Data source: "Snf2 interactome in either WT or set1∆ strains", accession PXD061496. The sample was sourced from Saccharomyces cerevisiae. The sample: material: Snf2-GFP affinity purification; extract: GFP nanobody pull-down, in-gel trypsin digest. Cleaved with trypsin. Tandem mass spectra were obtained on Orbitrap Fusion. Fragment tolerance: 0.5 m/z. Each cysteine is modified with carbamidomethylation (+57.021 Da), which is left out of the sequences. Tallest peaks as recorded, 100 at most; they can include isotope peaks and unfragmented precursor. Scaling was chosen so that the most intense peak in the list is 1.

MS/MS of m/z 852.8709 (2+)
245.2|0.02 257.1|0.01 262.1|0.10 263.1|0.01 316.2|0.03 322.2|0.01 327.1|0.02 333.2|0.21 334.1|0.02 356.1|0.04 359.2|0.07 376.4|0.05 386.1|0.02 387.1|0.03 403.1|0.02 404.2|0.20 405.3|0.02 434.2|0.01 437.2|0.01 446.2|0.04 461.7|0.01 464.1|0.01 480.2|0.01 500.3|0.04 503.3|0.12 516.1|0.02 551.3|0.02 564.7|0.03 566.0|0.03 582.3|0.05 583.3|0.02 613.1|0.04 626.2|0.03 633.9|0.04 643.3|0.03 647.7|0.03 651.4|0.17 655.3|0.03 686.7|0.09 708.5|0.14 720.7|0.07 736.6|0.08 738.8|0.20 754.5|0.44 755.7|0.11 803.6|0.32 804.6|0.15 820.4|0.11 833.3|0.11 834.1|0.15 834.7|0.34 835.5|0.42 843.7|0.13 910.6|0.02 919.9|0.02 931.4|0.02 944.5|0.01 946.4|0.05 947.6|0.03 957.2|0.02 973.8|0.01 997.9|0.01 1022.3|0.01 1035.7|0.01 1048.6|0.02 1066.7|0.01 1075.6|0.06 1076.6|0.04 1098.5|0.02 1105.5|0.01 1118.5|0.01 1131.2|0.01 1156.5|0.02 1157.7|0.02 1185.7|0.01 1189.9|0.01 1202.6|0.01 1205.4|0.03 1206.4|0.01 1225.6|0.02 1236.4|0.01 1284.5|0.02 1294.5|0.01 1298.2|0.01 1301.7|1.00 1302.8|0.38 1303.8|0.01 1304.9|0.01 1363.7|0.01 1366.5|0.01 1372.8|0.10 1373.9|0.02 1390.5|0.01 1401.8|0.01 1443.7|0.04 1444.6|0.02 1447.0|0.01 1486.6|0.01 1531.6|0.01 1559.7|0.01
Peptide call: FNAAPEENAT[Formyl]EGPSDK [70%] / FNAAPEENATEGPS[Formyl]DK [10%]
What each peak is (best match): b2+ or y2+ 262.1; b3-NH3+ 316.2; b3+ 333.2; a4+ 376.4; b4-NH3+ 387.1; b4+ 404.2; b4+ iso1 405.3; y4+ 446.2; y5+ 503.3; b6-NH3+ 613.1; y12++ 651.4; y13++ 686.7; parent-H2O++ 843.7; y9+ 946.4; y9+ iso1 947.6; y10+ 1075.6; y10+ iso1 1076.6; y12-NH3+ 1284.5; y12+ 1301.7; y12+ iso1 1302.8; y13+ 1372.8; y13+ iso1 1373.9